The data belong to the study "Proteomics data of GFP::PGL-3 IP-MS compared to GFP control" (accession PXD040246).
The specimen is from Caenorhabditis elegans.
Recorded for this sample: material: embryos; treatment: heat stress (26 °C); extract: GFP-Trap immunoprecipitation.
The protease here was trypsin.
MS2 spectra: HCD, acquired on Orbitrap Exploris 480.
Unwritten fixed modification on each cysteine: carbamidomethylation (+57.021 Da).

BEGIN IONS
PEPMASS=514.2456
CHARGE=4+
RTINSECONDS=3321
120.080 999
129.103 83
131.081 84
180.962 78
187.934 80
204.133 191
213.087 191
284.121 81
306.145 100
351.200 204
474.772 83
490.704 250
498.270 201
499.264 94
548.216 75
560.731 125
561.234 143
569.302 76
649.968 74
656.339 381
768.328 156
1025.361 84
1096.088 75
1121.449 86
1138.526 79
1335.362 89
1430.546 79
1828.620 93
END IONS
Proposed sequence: KHADDSNPDASFLSAFFGK
Probability correct: 90%
Formula: C92H132N24O30
Calculated mass: 2052.9541 Da
Precursor error: -0.4 ppm
Share of listed intensity explained: 75%
Bonds covered: 7 of 18
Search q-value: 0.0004
Neutral mass: 2052.953 Da
Explained peaks:
120.08  Imm-F
129.10  y1-H2O
204.13  y2
213.09  PD internal
284.12  PDA internal
306.15  ASF internal
351.20  y3
490.70  b9 2+
498.27  y4
560.73  b11-H2O 2+
561.23  b11-NH3 2+
569.30  y5
656.34  y6
768.33  b7
1121.45  b11-NH3